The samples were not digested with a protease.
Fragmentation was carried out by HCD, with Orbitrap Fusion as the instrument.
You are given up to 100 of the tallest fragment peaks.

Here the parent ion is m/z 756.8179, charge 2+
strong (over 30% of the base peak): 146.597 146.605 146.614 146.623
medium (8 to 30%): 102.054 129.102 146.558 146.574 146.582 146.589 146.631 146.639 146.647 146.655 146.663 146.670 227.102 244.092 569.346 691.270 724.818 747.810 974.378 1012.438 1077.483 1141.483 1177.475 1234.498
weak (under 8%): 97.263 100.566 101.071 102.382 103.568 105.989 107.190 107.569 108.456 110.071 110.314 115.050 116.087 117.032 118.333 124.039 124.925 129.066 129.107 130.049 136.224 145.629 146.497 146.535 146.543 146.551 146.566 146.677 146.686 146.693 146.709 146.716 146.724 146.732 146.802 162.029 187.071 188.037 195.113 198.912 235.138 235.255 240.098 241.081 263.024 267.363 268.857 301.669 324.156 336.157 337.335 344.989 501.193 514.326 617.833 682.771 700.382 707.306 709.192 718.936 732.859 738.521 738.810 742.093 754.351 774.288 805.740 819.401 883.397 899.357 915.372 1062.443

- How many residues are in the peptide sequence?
  Number of residues: 13.

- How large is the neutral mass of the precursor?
  Multiplying (m/z − 1.00728) by 2 gives a neutral mass of 1511.621 Da.

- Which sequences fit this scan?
  GGEQEEERFDGM(ox)L
P(correct): 99%

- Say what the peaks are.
  1177.475 → b10
724.818 → precursor-CH4SO(2+)
691.270 → b12(2+)
747.810 → precursor-H2O(2+)
1141.483 → y9
1012.438 → y8
1234.498 → b11
102.054 → imm E
244.092 → b3
1077.483 → y9-CH4SO
819.401 → y7-CH4SO
101.071 → imm Q
883.397 → y7
915.372 → b8
336.157 → y3
115.050 → b2
754.351 → y6
1062.443 → b9
501.193 → b5

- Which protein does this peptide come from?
  Nuclear migration protein nudC (NUDC, Q9Y266), residues 2 to 14.

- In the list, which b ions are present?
  b2, b3, b5, b8, b9, b10, b11 and b12.

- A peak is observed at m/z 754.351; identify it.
  For m/z 754.351, the assignment is y6: the last 6 residues (RFDGML), charge 1+.

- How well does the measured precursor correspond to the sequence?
  The calculated m/z comes out at 756.8172, for an error of +0.9 ppm.